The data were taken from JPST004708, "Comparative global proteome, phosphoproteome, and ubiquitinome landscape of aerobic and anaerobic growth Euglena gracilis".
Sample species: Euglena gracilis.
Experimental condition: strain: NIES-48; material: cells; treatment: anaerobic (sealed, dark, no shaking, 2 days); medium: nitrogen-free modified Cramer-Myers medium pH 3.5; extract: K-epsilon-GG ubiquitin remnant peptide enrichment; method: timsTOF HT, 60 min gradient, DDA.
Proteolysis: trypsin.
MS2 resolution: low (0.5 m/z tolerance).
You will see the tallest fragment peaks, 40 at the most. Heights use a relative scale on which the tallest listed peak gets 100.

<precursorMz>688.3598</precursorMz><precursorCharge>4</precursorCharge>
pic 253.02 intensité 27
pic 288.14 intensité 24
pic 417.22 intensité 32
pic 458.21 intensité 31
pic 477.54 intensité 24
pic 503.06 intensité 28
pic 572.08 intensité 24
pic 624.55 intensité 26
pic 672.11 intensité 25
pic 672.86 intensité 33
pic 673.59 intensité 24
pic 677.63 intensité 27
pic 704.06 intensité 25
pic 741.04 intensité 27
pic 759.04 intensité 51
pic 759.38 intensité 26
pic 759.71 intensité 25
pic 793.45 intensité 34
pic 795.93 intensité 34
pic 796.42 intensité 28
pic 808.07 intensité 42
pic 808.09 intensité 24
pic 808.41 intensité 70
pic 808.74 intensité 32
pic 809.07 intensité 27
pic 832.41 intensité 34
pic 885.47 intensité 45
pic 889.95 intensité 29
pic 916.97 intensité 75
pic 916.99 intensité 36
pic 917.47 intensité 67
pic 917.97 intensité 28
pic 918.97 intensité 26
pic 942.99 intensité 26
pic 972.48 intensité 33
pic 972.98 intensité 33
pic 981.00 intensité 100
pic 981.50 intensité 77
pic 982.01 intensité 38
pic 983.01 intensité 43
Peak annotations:
y13++: 795.93
y15++: 916.97
y16++: 981.00
y20+++: 759.38
y21+++: 808.41
b15++: 741.04
Plausible peptides: {"GTVAFGSGLQGWAFTLVRFARM[+15.9949]YAK": "fairly confident"}
Modified residues: oxidation on M22
Monoisotopic mass: 2749.4163 Da
Mass error: -2.2 ppm
Matched intensity: 23%
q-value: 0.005
Protein: Elongation factor 2 (EF2, Q9M655)